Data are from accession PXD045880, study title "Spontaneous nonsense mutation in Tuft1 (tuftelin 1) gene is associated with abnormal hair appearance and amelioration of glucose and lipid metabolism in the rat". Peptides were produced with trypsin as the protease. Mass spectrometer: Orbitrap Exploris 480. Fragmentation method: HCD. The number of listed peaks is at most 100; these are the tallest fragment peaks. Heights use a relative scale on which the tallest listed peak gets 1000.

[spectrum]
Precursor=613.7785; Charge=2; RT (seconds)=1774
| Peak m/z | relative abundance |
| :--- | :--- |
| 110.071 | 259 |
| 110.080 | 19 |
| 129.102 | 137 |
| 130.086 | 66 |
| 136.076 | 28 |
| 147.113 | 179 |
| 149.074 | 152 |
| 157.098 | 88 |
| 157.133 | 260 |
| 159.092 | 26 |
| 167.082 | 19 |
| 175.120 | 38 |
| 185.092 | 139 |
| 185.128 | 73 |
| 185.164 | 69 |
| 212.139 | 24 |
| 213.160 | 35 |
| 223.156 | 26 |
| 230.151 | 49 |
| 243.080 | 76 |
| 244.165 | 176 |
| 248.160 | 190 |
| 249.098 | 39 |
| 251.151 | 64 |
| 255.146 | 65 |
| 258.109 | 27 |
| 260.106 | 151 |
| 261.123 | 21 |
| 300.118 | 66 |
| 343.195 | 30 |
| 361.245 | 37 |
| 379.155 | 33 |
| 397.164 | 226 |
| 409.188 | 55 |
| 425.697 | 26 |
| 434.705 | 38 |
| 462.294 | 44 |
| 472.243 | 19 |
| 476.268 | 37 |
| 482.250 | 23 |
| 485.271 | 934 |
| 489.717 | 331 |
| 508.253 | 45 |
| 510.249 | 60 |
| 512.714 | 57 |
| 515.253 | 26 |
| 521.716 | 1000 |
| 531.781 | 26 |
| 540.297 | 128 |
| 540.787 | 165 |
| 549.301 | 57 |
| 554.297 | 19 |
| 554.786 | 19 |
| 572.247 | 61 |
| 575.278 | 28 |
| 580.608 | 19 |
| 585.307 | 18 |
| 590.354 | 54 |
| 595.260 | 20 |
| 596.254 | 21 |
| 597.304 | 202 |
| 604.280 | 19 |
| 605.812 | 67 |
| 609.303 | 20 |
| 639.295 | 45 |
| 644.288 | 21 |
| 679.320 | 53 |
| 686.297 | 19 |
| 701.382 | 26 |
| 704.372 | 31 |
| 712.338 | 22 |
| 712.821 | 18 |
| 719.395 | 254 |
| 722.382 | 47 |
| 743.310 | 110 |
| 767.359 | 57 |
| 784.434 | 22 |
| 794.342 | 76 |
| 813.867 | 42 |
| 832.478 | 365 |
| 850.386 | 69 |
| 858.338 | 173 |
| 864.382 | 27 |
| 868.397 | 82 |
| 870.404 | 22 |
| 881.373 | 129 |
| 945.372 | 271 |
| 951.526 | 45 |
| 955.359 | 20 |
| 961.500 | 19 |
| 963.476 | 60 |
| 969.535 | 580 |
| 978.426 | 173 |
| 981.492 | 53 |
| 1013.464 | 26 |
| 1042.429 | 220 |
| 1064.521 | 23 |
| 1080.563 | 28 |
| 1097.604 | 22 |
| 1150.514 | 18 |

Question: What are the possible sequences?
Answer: AIPSDGNYSM(+15.99)R, confident

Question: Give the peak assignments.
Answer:
175.120  y1 +R
409.188  y3 +SM(+15.99)
572.247  y4 +Y
686.297  y5 +N
743.310  y6 +G
858.338  y7 +D
945.372  y8 +S
1042.429  y9 +P
521.716  y9^2
185.128  b2 +AI
508.253  y4-CH4SO
679.320  y6-CH4SO
794.342  y7-CH4SO
881.373  y8-CH4SO
978.426  y9-CH4SO
489.717  y9-CH4SO^2
512.714  y9-H2O^2
157.133  a2
300.118  int(PSD)
136.076  immonium Y

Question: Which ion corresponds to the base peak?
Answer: It is y9^2 at m/z 521.716: the last 9 residues (PSDGNYSMR), charge 2+.

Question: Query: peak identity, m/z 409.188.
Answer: That peak, m/z 409.188, is y3: the last 3 residues (SMR), charge 1+.

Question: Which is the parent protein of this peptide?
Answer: Aromatic-L-amino-acid decarboxylase (Ddc, P14173), residues 208 to 218; it is shared, with other genes numbering 1.

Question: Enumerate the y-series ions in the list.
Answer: y1, y3, y4, y5, y6, y7, y8 and y9.